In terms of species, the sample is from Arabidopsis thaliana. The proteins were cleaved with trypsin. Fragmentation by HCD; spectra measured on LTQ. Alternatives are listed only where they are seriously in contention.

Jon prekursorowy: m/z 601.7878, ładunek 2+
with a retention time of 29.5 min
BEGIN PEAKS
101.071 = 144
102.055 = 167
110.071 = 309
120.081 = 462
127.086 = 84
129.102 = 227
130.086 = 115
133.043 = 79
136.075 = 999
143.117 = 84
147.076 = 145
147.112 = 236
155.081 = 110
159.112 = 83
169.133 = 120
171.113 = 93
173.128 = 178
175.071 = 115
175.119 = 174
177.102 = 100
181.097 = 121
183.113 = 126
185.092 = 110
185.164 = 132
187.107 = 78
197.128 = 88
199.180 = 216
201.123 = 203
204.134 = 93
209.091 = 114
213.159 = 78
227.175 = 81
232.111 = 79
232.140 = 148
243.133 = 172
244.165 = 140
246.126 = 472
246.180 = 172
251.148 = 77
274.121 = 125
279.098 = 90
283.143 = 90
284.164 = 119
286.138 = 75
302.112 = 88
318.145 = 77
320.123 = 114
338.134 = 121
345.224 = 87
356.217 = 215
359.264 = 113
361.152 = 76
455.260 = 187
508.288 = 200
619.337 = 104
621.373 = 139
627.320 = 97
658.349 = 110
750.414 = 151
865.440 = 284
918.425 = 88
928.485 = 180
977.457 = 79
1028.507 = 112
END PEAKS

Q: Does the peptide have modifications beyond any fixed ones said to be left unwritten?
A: No, none to report.

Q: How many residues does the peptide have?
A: The peptide has 10 residues.

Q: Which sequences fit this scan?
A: SSYDELYIGR (99%)

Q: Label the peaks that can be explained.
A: 102.055 [immonium E] | 136.075 [immonium Y] | 147.076 [a2] | 175.071 [b2] | 175.119 [y1] | 232.140 [y2] | 320.123 [b3-H2O] | 338.134 [b3] | 345.224 [y3] | 508.288 [y4] | 621.373 [y5] | 750.414 [y6] | 865.440 [y7] | 1028.507 [y8]

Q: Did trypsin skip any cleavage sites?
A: Missed sites: 0.

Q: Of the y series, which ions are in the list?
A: y1, y2, y3, y4, y5, y6, y7 and y8.

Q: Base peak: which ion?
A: The signal at m/z 136.075 is annotated immonium Y: the immonium ion of tyrosine.